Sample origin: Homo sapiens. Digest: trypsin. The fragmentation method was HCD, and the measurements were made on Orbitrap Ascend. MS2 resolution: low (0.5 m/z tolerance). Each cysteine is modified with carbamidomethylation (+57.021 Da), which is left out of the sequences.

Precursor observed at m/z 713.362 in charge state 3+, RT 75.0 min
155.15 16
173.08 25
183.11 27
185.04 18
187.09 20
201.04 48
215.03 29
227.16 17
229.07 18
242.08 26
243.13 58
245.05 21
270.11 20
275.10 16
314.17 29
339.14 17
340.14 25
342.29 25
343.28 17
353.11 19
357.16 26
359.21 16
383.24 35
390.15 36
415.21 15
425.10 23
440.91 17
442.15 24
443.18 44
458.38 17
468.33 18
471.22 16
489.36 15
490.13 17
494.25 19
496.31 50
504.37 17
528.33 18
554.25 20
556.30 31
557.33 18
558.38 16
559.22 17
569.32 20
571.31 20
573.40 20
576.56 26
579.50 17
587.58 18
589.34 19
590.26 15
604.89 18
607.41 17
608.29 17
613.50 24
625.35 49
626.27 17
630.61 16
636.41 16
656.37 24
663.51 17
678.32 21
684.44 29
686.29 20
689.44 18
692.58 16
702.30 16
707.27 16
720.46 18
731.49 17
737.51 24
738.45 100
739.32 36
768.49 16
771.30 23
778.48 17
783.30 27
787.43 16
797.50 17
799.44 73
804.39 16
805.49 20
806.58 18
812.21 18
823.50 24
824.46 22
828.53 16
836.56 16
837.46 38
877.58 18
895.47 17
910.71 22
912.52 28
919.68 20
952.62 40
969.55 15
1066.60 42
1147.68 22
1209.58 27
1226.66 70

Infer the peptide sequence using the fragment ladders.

Neutral precursor mass: 2137.064 Da, from m/z 713.362 at charge 3+.

y ions: C-terminus first, starting mass water plus a proton (19.018):
y? 155.15: +136.13 = residues left unassigned
y? 270.11: +114.96 = D
y? 383.24: +113.13 = L/I
y? 496.31: +113.07 = L/I
y? 625.35: +129.04 = E
y? 738.45: +113.10 = L/I
y? 837.46: +99.01 = V
y? 952.62: +115.16 = D
y? 1066.60: +113.98 = N
y? 1226.66: +160.06 = C(+57.02)
Step from the last y ion to MH+: 911.41 = residues left unassigned

Start at 1.007 (a proton) and follow the b series from the N-terminus:
b2 243.13: +242.12 = possibly E + L/I, or K/Q + N
b3 314.17: +71.04 = A
b4 443.18: +129.01 = E
b5 556.30: +113.12 = L/I
b6 684.44: +128.14 = K/Q
b7 799.44: +115.00 = D
b8 912.52: +113.08 = L/I

From these steps alone: <242.12>AEL(K/Q)DLCNDVLELLD<136.13>. Read L as L or I.

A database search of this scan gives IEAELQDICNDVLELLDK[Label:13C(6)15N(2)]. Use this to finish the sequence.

242.12 Da is IE, whose residues add up to 242.127.
136.13 Da is K[Label:13C(6)15N(2)], whose residues add up to 136.109.
Peptide mass: 2137.070 Da (calculated).

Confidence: 0.99
What each peak is: 155.15 = y1 | 243.13 = b2 | 270.11 = y2 | 314.17 = b3 | 383.24 = y3 | 415.21 = a4 | 443.18 = b4 | 496.31 = y4 | 556.30 = b5 | 625.35 = y5 | 626.27 = y5 isotope | 656.37 = a6 | 684.44 = b6 | 720.46 = y6-H2O | 738.45 = y6 | 739.32 = y6 isotope | 799.44 = b7 | 837.46 = y7 | 895.47 = b8-NH3 | 912.52 = b8 | 952.62 = y8 | 1066.60 = y9 | 1226.66 = y10